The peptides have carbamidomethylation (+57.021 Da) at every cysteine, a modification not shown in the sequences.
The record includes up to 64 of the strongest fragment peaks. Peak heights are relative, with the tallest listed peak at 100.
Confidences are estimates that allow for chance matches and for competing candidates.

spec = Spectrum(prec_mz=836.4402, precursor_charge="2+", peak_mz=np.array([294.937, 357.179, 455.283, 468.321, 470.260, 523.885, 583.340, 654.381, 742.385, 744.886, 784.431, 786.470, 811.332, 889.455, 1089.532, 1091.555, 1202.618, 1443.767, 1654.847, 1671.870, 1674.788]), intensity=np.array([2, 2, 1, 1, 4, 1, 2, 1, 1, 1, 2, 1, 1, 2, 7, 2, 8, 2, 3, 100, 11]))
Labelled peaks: y5 742.385, y6 889.455, y8 1089.532, y9 1202.618, y11 1443.767, b3 357.179, b4 470.260, b5 583.340, b6 654.381, precursor 1671.870
Top candidate: DLQILAEFHEK(lac)TR, probability 70%
Neutral mass: 1670.866 Da

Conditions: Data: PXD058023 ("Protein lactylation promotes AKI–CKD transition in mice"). Origin (species): Mus musculus. The sample: material: kidney. Cleavage enzyme: trypsin. Measured on timsTOF Pro. Multiply charged fragments may be listed at their singly charged m/z, since the data were charge-deconvoluted.